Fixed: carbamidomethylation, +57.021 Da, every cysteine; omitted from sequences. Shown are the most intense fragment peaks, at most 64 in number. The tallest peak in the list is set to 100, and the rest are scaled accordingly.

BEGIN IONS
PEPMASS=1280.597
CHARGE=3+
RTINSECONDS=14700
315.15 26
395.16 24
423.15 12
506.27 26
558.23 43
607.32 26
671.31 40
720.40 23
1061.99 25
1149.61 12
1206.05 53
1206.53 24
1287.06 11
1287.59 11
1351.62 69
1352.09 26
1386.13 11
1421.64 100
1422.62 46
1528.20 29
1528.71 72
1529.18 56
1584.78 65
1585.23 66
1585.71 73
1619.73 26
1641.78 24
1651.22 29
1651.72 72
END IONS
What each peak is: 607.32 is y_5; 720.40 is y_6; 1149.61 is y_10; 1386.13 is y_24++; 1421.64 is y_25++; 1528.20 is y_27++; 1619.73 is b_13
Candidates, best first:
* EEWQVLNVANFECVPERDGTN[Deamidated]SDGCVIINFAQK: 0.20
* EEWQVLNVANFECVPERDGTN[Deamidated]SDGCVILNFAQK: 0.20
* EEWQVLNVAN[Deamidated]FECVPERDGTNSDGCVIINFAQK: 0.15
* none of these: 0.45
Measured neutral mass: 3838.769 Da

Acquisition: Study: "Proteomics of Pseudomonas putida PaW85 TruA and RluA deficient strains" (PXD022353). organism=Pseudomonas putida KT2440. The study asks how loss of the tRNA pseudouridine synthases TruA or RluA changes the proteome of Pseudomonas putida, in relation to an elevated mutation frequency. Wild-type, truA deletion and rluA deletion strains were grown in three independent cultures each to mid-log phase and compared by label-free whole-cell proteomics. Experimental condition: strain: PaW85 (KT2440 isogenic); material: whole cells; genotype: truA deletion; medium: M9 glucose + casamino acids; time: mid-log phase. The protease used was trypsin. Source instrument: LTQ Orbitrap XL.